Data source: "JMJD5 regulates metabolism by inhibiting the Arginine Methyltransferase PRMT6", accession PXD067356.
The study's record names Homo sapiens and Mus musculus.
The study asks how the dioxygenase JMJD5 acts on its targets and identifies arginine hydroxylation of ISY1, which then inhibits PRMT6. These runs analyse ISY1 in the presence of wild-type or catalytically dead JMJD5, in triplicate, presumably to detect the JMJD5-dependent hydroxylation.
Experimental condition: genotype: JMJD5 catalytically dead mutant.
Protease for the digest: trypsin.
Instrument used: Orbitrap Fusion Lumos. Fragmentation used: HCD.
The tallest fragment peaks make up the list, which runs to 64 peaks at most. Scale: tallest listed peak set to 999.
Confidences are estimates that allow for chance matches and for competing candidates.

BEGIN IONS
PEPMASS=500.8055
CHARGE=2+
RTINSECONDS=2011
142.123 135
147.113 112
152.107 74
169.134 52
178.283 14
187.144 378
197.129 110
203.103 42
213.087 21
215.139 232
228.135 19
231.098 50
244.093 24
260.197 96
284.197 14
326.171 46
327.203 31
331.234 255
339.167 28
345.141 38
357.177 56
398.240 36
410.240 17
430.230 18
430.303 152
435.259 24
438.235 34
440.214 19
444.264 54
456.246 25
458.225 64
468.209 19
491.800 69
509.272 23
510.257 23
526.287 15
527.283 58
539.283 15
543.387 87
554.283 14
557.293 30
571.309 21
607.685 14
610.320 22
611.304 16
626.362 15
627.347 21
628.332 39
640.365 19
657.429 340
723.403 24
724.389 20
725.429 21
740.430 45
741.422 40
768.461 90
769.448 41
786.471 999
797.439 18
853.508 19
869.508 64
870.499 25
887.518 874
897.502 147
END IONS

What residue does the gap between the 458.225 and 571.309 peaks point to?
The observed gap, 113.084, agrees with the residue mass of leucine or isoleucine (L/I), 113.084.

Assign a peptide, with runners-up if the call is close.
1. LTENLVALK (99%)

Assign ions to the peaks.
[(147.113, "y1"), (187.144, "a2"), (197.129, "b2-H2O"), (203.103, "internal TE-CO"), (213.087, "internal TE-H2O"), (215.139, "b2"), (228.135, "internal NL"), (231.098, "internal TE"), (244.093, "internal EN"), (260.197, "y2"), (284.197, "internal LVA"), (326.171, "b3-H2O"), (327.203, "internal NLV"), (331.234, "y3"), (339.167, "internal ENL-H2O"), (345.141, "internal TEN"), (357.177, "internal ENL"), (398.240, "internal NLVA"), (430.230, "a4"), (430.303, "y4"), (435.259, "y8-H2O++"), (440.214, "b4-H2O"), (444.264, "y8++"), (456.246, "internal ENLV"), (458.225, "b4"), (491.800, "precursor-H2O++"), (543.387, "y5"), (554.283, "b5-NH3"), (571.309, "b5"), (657.429, "y6"), (723.403, "b7-H2O"), (724.389, "b7-NH3"), (741.422, "b7"), (768.461, "y7-H2O"), (769.448, "y7-NH3"), (786.471, "y7"), (869.508, "y8-H2O"), (870.499, "y8-NH3"), (887.518, "y8")]

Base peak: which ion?
m/z 786.471 is labelled y7, which refers to the last 7 residues (ENLVALK), charge 1+.

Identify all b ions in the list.
b2, b4, b5 and b7.

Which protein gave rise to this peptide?
Cyclin-dependent kinase 18 (CDK18, Q07002, Homo sapiens), residues 165 to 173; the same sequence is also encoded elsewhere (other genes: 3).

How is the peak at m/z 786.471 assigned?
Peak at m/z 786.471, assigned y7: the last 7 residues (ENLVALK), charge 1+.